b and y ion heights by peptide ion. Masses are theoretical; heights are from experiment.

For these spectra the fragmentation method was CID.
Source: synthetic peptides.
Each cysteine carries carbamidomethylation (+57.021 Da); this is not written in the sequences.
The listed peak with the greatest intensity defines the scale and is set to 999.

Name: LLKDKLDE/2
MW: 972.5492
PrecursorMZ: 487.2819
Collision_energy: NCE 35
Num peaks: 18
148.060 53 y(1)
227.175 160 b(2)
263.087 80 y(2)
310.150 5 y(5)²⁺
355.270 17 b(3)
356.242 28 b(6)²⁺
374.198 522 y(6)²⁺
376.171 25 y(3)
413.755 532 b(7)²⁺
430.740 389 y(7)²⁺
470.297 106 b(4)
504.266 69 y(4)
598.392 60 b(5)
619.293 350 y(5)
711.476 117 b(6)
747.388 999 y(6)
826.503 111 b(7)
860.472 87 y(7)

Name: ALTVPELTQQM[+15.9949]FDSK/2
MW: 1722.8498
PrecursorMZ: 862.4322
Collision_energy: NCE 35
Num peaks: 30
286.176 23 b(3)
349.172 12 y(3)
385.245 56 b(4)
450.200 1 y(7)²⁺
482.297 4 b(5)
496.240 27 y(4)
557.266 1 y(9)²⁺
611.340 11 b(6)
621.787 1 y(10)²⁺
643.276 50 y(5)
670.314 447 y(11)²⁺
719.848 102 y(12)²⁺
724.424 13 b(7)
770.372 64 y(13)²⁺
771.334 59 y(6)
825.472 16 b(8)
826.914 5 y(14)²⁺
899.393 56 y(7)
953.530 19 b(9)
1000.440 102 y(8)
1081.589 20 b(10)
1113.525 48 y(9)
1228.624 33 b(11)
1242.567 18 y(10)
1339.620 999 y(11)
1375.693 19 b(12)
1438.688 23 y(12)
1490.720 45 b(13)
1539.736 7 y(13)
1577.752 11 b(14)

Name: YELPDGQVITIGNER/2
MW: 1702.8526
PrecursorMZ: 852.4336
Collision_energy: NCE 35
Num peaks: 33
293.113 109 b(2)
304.162 9 y(2)
406.197 66 b(3)
418.204 20 y(3)
451.259 2 y(8)²⁺
475.226 373 y(4)
503.250 5 b(4)
515.288 1 y(9)²⁺
543.799 3 y(10)²⁺
588.310 126 y(5)
601.312 1 y(11)²⁺
618.277 31 b(5)
649.839 999 y(12)²⁺
675.298 10 b(6)
689.358 510 y(6)
706.381 793 y(13)²⁺
770.902 4 y(14)²⁺
802.442 319 y(7)
803.357 152 b(7)
901.510 193 y(8)
902.425 178 b(8)
1015.509 222 b(9)
1029.569 29 y(9)
1086.590 131 y(10)
1116.557 59 b(10)
1201.617 42 y(11)
1229.641 169 b(11)
1286.663 10 b(12)
1298.670 433 y(12)
1400.706 10 b(13)
1411.754 28 y(13)
1529.748 8 b(14)
1540.797 1 y(14)

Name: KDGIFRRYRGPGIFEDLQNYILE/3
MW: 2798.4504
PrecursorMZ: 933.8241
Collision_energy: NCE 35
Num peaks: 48
261.145 10 y(2)
301.151 8 b(3)
359.206 5 b(6)²⁺
374.229 63 y(3)
414.235 6 b(4)
437.256 25 b(7)²⁺
518.788 9 b(8)²⁺
537.292 32 y(4)
561.303 18 b(5)
596.839 108 b(9)²⁺
625.349 76 b(10)²⁺
651.335 26 y(5)
702.386 54 b(12)²⁺
758.928 54 b(13)²⁺
779.393 26 y(6)
832.463 298 b(14)²⁺
873.505 115 b(7)
882.452 35 y(15)²⁺
892.477 569 y(7)
896.984 373 b(15)²⁺
954.497 999 b(16)²⁺
963.983 9 y(16)²⁺
1007.504 22 y(8)
1011.039 137 b(17)²⁺
1036.569 20 b(8)
1042.034 112 y(17)²⁺
1075.069 103 b(18)²⁺
1120.085 56 y(18)²⁺
1132.090 192 b(19)²⁺
1136.547 22 y(9)
1193.619 67 y(19)²⁺
1213.622 243 b(20)²⁺
1249.691 48 b(10)
1250.161 27 y(20)²⁺
1270.164 380 b(21)²⁺
1278.672 248 y(21)²⁺
1283.615 17 y(10)
1326.706 77 b(22)²⁺
1336.185 64 y(22)²⁺
1346.744 6 b(11)
1396.699 3 y(11)
1403.766 7 b(12)
1453.721 1 y(12)
1516.849 2 b(13)
1550.774 21 y(13)
1607.795 31 y(14)
1763.896 6 y(15)
1926.960 9 y(16)

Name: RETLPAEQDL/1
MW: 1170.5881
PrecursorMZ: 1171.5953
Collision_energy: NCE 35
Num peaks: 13
375.187 2 y(3)
387.199 9 b(3)
500.283 25 b(4)
504.230 2 y(4)
597.336 4 b(5)
668.373 38 b(6)
672.320 65 y(6)
785.404 7 y(7)
797.415 253 b(7)
886.452 2 y(8)
925.474 58 b(8)
1015.494 2 y(9)
1040.501 999 b(9)

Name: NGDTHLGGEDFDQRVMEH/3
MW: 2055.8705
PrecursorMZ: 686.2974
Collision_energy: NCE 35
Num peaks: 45
258.118 11 y(4)²⁺
263.106 14 b(5)²⁺
285.119 52 y(2)
287.099 23 b(3)
336.168 9 y(5)²⁺
348.159 7 b(7)²⁺
388.146 31 b(4)
400.198 588 y(6)²⁺
416.160 62 y(3)
441.191 27 b(9)²⁺
457.711 29 y(7)²⁺
515.228 155 y(4)
525.205 169 b(5)
531.245 570 y(8)²⁺
572.239 105 b(11)²⁺
588.759 133 y(9)²⁺
629.752 716 b(12)²⁺
638.289 393 b(6)
671.329 185 y(5)
693.781 29 b(13)²⁺
695.311 37 b(7)
710.302 941 y(12)²⁺
752.332 48 b(8)
766.844 740 y(13)²⁺
771.832 72 b(14)²⁺
799.388 171 y(6)
821.366 104 b(15)²⁺
835.373 439 y(14)²⁺
881.375 102 b(9)
885.897 523 y(15)²⁺
886.886 349 b(16)²⁺
914.415 85 y(7)
943.410 390 y(16)²⁺
951.408 999 b(17)²⁺
971.921 37 y(17)²⁺
996.402 181 b(10)
1061.483 39 y(8)
1143.470 20 b(11)
1176.510 17 y(9)
1258.497 178 b(12)
1305.553 3 y(10)
1362.574 1 y(11)
1386.556 1 b(13)
1419.596 26 y(12)
1532.680 2 y(13)

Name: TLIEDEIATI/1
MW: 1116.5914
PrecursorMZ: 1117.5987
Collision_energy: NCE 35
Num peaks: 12
328.223 2 b(3)
417.271 5 y(4)
457.266 38 b(4)
546.313 8 y(5)
572.293 70 b(5)
661.340 19 y(6)
701.335 281 b(6)
790.383 46 y(7)
814.419 739 b(7)
885.456 853 b(8)
903.467 31 y(8)
986.504 999 b(9)